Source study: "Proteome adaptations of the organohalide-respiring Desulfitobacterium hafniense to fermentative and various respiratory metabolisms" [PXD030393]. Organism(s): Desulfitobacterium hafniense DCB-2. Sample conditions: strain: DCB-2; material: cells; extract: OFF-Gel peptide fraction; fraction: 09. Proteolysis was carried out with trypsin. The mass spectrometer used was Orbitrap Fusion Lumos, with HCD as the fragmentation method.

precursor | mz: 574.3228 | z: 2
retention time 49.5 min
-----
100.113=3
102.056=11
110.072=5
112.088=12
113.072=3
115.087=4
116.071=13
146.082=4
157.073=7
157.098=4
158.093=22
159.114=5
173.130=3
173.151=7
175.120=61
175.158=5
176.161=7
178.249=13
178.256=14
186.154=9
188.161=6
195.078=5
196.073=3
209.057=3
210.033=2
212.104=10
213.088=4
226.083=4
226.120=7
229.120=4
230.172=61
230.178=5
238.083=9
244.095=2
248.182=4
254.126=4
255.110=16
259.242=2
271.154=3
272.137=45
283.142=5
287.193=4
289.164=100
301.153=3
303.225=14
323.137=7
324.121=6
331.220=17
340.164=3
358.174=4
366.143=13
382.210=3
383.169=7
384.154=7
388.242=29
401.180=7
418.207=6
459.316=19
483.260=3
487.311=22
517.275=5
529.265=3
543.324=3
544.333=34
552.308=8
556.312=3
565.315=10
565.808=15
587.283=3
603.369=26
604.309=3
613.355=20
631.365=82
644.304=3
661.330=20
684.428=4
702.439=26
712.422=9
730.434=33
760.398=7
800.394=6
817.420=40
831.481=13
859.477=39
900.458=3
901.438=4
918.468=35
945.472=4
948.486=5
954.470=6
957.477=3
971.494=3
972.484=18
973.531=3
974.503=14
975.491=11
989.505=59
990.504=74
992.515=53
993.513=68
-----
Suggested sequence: [+229.1629]-TGVGSVENR
Certainty: 99%
PTMs: a TMT 6/10/11-plex tag on the N-terminus; Molecular formula: C44[13C]4H83N14[15N]O17; Calculated monoisotopic mass: 1146.6196 Da; Precursor mass error: +10.0 ppm; Backbone bonds with an ion: 8 of 8; Taxon: Desulfitobacterium hafniense; Measured neutral mass: 1146.631 Da; Order taken from the database: none
Interpreted peaks: 102.06: immonium E; 112.09: immonium R-NH3; 157.10: internal GV; 158.09: y1-NH3; 175.12: y1; 226.08: internal EN-H2O; 229.12: internal VE; 230.17: whole tag; 244.10: internal EN; 271.15: y2-H2O; 272.14: y2-NH3; 289.16: y2; 301.15: internal GVGS; 303.23: a1; 331.22: b1; 388.24: b2; 401.18: y3-NH3; 418.21: y3; 459.32: a3; 487.31: b3; 517.28: y4; 544.33: b4; 565.32: parent-H2O 2+; 565.81: parent-NH3 2+; 587.28: y5-NH3; 603.37: a5; 604.31: y5; 613.36: b5-H2O; 631.37: b5; 644.30: y6-NH3; 661.33: y6; 702.44: a6; 712.42: b6-H2O; 730.43: b6; 760.40: y7; 800.39: y8-NH3; 817.42: y8; 831.48: a7; 859.48: b7